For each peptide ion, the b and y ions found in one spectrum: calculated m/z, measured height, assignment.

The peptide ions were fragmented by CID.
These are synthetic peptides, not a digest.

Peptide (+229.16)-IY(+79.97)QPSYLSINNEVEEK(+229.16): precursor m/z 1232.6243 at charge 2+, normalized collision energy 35
343.254 (20) "b1"
376.276 (80) "y1"
505.318 (130) "y2"
586.284 (120) "b2"
602.325 (20) "y8 2+"
634.361 (300) "y3"
714.343 (390) "b3"
733.429 (180) "y4"
811.395 (20) "b4"
862.472 (90) "y5"
875.957 (20) "y13 2+"
898.427 (30) "b5"
939.986 (10) "y14 2+"
976.515 (160) "y6"
1061.491 (90) "b6"
1090.558 (440) "y7"
1174.575 (1000) "b7"
1203.642 (190) "y8"
1261.607 (10) "b8"
1290.674 (560) "y9"
1374.691 (20) "b9"
1403.758 (260) "y10"
1488.734 (100) "b10"
1566.821 (140) "y11"
1602.777 (60) "b11"
1653.853 (50) "y12"
1731.819 (80) "b12"
1750.906 (490) "y13"
1830.888 (100) "b13"
1878.965 (30) "y14"
1959.930 (80) "b14"

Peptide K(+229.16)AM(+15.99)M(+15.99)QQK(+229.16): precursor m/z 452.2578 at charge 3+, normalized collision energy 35
252.671 (39) "y2 2+"
288.672 (132) "b3 2+"
316.700 (118) "y3 2+"
362.190 (513) "b4 2+"
376.276 (816) "y1"
390.218 (776) "y4 2+"
426.219 (763) "b5 2+"
429.302 (487) "b2"
463.735 (303) "y5 2+"
490.249 (1000) "b6 2+"
499.254 (13) "y6 2+"
504.334 (684) "y2"
576.338 (645) "b3"
632.393 (237) "y3"
723.373 (92) "b4"
779.428 (66) "y4"
851.432 (13) "b5"

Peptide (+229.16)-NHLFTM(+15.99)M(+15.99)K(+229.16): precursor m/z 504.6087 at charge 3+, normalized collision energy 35
241.140 (114) "b2 2+"
262.159 (57) "y2 2+"
297.682 (600) "b3 2+"
335.677 (371) "y3 2+"
344.213 (86) "b1"
371.216 (600) "b4 2+"
376.276 (457) "y1"
386.201 (1000) "y4 2+"
421.740 (343) "b5 2+"
459.735 (628) "y5 2+"
481.272 (971) "b2"
495.257 (200) "b6 2+"
516.277 (200) "y6 2+"
523.311 (628) "y2"
568.775 (200) "b7 2+"
594.356 (743) "b3"
670.347 (286) "y3"
741.424 (628) "b4"
771.394 (286) "y4"
842.472 (114) "b5"
918.463 (57) "y5"

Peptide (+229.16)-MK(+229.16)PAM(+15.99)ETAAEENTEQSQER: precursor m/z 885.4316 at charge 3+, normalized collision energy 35
443.783 (125) "b4 2+"
517.301 (250) "b5 2+"
519.252 (500) "y4"
581.822 (375) "b6 2+"
632.346 (625) "b7 2+"
647.311 (500) "y5"
667.864 (500) "b8 2+"
703.383 (875) "b9 2+"
718.469 (125) "b2"
767.904 (875) "b10 2+"
776.353 (375) "y6"
832.425 (1000) "b11 2+"
877.401 (500) "y7"
939.971 (500) "b13 2+"
991.444 (750) "y8"
1004.492 (375) "b14 2+"
1068.521 (375) "b15 2+"
1120.487 (750) "y9"
1176.067 (125) "b17 2+"
1240.588 (625) "b18 2+"
1249.529 (1000) "y10"
1320.566 (500) "y11"
1391.603 (250) "y12"
1492.651 (250) "y13"

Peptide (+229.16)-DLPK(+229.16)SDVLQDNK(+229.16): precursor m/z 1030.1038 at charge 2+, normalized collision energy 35
345.197 (70) "b1"
376.276 (30) "y1"
458.281 (50) "b2"
473.282 (40) "y6 2+"
490.319 (290) "y2"
557.829 (20) "b6 2+"
605.346 (40) "y3"
727.935 (10) "b9 2+"
733.404 (40) "y4"
752.940 (30) "y9 2+"
785.448 (110) "b10 2+"
801.467 (260) "y10 2+"
842.470 (30) "b11 2+"
846.488 (70) "y5"
858.009 (1000) "y11 2+"
912.592 (50) "b4"
945.557 (270) "y6"
999.624 (40) "b5"
1060.584 (30) "y7"
1114.651 (260) "b6"
1147.616 (70) "y8"
1213.719 (40) "b7"
1326.803 (40) "b8"
1454.862 (30) "b9"
1504.874 (10) "y9"
1569.889 (260) "b10"
1601.926 (90) "y10"
1683.932 (20) "b11"
1715.010 (40) "y11"

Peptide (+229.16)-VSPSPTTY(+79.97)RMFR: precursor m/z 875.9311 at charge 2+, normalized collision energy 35
322.187 (40) "y2"
329.239 (400) "b1"
416.271 (540) "b2"
453.228 (100) "y3"
513.323 (30) "b3"
527.731 (30) "y7 2+"
576.257 (120) "y8 2+"
600.355 (240) "b4"
609.329 (50) "y4"
619.773 (150) "y9 2+"
649.821 (30) "b9 2+"
668.299 (100) "y10 2+"
697.408 (30) "b5"
711.815 (220) "y11 2+"
715.341 (80) "b10 2+"
788.875 (250) "b11 2+"
798.456 (1000) "b6"
852.359 (100) "y5"
899.504 (60) "b7"
953.406 (60) "y6"
1054.454 (60) "y7"
1142.533 (20) "b8"
1151.507 (280) "y8"
1238.539 (190) "y9"
1298.634 (40) "b9"
1335.592 (540) "y10"
1422.624 (490) "y11"
1429.675 (30) "b10"
1576.743 (160) "b11"

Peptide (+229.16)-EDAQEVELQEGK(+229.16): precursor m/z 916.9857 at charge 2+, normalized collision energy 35
359.213 (215) "b1"
376.276 (258) "y1"
433.297 (591) "y2"
474.240 (936) "b2"
516.300 (21) "y7 2+"
545.277 (237) "b3"
562.340 (344) "y3"
644.851 (11) "y9 2+"
673.335 (484) "b4"
690.398 (333) "y4"
802.378 (914) "b5"
803.482 (860) "y5"
901.446 (688) "b6"
932.525 (548) "y6"
1030.489 (893) "b7"
1031.593 (742) "y7"
1143.573 (441) "b8"
1160.636 (430) "y8"
1271.632 (452) "b9"
1288.695 (226) "y9"
1359.732 (1000) "y10"
1400.674 (495) "b10"
1457.696 (204) "b11"
1474.759 (280) "y11"

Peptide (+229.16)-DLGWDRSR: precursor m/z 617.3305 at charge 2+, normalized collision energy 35
175.119 (39) "y1"
262.151 (156) "y2"
345.197 (1000) "b1"
418.252 (636) "y3"
445.236 (870) "y7 2+"
458.281 (78) "b2"
486.759 (117) "b6 2+"
515.303 (104) "b3"
530.275 (338) "b7 2+"
533.279 (39) "y4"
701.382 (91) "b4"
719.358 (39) "y5"
776.380 (52) "y6"
816.409 (935) "b5"
889.464 (468) "y7"
972.510 (104) "b6"
1059.542 (156) "b7"